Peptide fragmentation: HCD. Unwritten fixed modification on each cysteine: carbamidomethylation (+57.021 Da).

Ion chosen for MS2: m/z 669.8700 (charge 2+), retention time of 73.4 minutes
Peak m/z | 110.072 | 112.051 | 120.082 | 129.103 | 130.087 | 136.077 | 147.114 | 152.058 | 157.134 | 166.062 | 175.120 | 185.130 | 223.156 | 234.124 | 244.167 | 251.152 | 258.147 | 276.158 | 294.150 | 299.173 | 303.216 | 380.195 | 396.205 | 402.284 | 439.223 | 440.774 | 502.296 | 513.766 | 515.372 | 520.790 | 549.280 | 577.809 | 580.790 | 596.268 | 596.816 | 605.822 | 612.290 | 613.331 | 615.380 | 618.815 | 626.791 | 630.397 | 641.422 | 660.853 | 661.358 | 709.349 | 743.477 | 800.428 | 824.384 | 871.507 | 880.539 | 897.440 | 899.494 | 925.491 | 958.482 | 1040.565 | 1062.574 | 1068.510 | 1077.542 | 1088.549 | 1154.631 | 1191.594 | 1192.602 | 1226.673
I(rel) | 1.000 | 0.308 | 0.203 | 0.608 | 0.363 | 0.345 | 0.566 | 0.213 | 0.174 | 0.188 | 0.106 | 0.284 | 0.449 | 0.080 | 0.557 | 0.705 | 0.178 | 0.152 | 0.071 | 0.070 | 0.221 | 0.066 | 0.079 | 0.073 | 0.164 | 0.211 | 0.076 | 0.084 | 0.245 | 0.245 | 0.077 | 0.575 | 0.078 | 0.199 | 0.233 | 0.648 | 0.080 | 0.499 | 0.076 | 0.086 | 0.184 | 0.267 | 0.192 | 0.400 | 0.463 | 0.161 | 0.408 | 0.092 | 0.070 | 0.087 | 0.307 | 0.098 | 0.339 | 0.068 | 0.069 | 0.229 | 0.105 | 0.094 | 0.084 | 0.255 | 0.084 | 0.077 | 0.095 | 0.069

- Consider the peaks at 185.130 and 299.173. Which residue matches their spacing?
  Gap 114.043: asparagine (N), residue mass 114.043.

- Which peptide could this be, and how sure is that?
  LANCHLDLVRK [99%]

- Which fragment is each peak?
  H immonium at 110.072; int HL at 251.152; y1-H2O at 129.103; y9++ at 577.809; y1 at 147.114; y10++ at 613.331; parent-NH3++ at 661.358; int HL-CO at 223.156; y6 at 743.477; y1-NH3 at 130.087; y7 at 880.539; b2 at 185.130; y5 at 630.397; y8++ at 520.790; y4 at 515.372; b10++ at 596.816; y8 at 1040.565; y2 at 303.216; y7++ at 440.774; b5 at 596.268; a2 at 157.134; b6 at 709.349; y9 at 1154.631; y3 at 402.284; b3 at 299.173; b7 at 824.384